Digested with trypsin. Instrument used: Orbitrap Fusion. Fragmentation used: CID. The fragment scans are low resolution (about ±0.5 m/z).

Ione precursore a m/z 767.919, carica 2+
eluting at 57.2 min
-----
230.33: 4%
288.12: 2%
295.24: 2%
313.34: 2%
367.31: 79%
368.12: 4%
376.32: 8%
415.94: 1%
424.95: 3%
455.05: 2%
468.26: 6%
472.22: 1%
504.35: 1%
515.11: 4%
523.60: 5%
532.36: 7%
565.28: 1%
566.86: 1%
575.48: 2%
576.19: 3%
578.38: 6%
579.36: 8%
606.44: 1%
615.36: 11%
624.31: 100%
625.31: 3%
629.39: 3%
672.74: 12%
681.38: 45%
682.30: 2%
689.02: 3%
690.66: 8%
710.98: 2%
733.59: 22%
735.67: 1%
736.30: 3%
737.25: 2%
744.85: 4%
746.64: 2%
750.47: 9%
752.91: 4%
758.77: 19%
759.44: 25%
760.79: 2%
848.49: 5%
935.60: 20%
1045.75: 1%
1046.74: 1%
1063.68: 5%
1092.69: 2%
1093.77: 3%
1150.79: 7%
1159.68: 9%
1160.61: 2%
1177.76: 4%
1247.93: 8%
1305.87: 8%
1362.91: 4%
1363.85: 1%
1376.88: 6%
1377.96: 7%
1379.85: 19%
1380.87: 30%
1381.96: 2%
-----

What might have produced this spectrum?
(+42.01)-MNPSQSDK(+229.16)K(+229.16)
Match confidence: confident, 99%

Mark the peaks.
{"376.32": "y1", "733.59": "y2", "848.49": "y3", "935.60": "y4", "468.26": "y4++", "1063.68": "y5", "532.36": "y5++", "1150.79": "y6", "1247.93": "y7", "624.31": "y7++", "681.38": "y8++", "288.12": "b2", "472.22": "b4", "1159.68": "b8", "615.36": "y7-H2O++", "672.74": "y8-H2O++", "367.31": "b3-H2O", "758.77": "prec-H2O++", "1160.61": "b8 M+1"}

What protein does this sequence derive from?
Nascent polypeptide-associated complex subunit beta (PAPYR_10044, A0ABQ8U6W8), residues 1 to 9.